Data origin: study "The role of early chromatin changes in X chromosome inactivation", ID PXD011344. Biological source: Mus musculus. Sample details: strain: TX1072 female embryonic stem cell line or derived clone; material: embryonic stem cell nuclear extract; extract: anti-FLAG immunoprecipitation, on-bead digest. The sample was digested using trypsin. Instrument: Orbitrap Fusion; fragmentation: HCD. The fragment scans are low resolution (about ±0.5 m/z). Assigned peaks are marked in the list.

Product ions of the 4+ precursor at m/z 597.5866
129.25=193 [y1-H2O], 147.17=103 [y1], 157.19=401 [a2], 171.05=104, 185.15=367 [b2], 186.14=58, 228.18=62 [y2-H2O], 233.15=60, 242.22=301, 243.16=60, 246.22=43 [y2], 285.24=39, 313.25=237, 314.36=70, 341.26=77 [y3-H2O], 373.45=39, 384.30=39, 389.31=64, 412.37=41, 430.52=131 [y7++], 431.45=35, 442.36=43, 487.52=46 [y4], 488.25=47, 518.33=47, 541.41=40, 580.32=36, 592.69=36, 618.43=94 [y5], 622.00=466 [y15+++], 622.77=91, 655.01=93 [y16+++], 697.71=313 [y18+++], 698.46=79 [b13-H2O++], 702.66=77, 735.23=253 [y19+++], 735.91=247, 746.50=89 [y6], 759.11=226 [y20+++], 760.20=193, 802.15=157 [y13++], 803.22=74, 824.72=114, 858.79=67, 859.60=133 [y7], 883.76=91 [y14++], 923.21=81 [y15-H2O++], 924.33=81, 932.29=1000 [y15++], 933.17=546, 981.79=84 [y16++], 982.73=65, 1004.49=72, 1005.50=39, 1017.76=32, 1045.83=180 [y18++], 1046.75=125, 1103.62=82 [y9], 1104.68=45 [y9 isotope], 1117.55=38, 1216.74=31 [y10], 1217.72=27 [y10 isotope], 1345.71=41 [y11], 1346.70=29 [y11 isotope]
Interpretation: IALGAVPYKEEIEDLKMQLVK
Confidence: very strong, 99%
Competing matches: nothing close
Modifications: none; Formula: C109H183N25O32S; Calculated monoisotopic mass: 2386.3182 Da; Precursor error: -0.4 ppm; Intensity explained: 61%; Bond coverage: 16 of 20; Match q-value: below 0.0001; Protein match: Centromere-associated protein E (Cenpe, Q6RT24); Protein's organism: Mus musculus; Neutral mass: 2386.317 Da